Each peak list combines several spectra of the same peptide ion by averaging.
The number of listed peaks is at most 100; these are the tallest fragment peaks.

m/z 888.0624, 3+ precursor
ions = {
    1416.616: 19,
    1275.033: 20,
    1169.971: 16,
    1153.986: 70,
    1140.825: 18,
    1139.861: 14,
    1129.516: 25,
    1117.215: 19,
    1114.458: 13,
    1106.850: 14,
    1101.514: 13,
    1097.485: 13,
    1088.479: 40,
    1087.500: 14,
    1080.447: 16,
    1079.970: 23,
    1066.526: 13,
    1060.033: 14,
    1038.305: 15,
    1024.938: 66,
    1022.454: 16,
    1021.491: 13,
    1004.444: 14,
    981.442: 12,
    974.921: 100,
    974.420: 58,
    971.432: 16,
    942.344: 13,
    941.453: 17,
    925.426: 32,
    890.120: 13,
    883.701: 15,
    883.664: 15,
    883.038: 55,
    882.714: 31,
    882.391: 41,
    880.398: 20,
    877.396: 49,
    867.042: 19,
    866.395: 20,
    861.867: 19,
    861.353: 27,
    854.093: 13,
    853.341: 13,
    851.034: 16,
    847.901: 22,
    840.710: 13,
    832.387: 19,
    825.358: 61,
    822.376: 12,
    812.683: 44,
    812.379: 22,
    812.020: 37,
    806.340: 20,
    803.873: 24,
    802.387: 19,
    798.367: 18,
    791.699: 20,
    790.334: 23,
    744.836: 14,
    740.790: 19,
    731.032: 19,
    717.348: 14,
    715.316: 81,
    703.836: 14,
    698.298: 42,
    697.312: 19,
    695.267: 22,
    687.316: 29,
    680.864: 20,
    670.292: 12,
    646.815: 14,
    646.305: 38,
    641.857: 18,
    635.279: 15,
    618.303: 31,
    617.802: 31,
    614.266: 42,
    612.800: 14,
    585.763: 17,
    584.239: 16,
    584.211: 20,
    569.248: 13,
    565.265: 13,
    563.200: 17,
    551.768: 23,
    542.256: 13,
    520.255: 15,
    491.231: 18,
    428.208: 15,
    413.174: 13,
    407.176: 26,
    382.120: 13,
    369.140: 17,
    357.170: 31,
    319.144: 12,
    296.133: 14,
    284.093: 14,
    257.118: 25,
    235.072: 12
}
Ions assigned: {"b3": 357.170, "y4": 407.176, "y5": 520.255, "b5": 614.266, "y11(2+)": 617.802, "y11(2+)+i": 618.303, "y12(2+)": 646.305, "y12(2+)+i": 646.815, "a6": 687.316, "b6-H2O": 697.312, "b6-NH3": 698.298, "y13(2+)": 703.836, "b6": 715.316, "y7": 798.367, "y15(2+)": 803.873, "y22(3+)": 812.020, "b7": 812.379, "y16(2+)": 861.353, "y16(2+)+i": 861.867, "precursor-NH3(3+)": 882.391, "precursor-NH3(3+)+i": 882.714, "precursor-NH3(3+)+2i": 883.038, "y18(2+)": 974.420, "y18(2+)+i": 974.921, "y9-H2O": 1022.454, "y19(2+)": 1024.938, "y20-H2O(2+)": 1079.970, "y20-NH3(2+)": 1080.447, "y23(2+)": 1275.033}
Best hit: IDQEQTPEDAEDGPPELMFIHGGH [confident]
Cleavages seen: 14 of 23

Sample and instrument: Source organism: Zea mays. Ions fragmented via CID.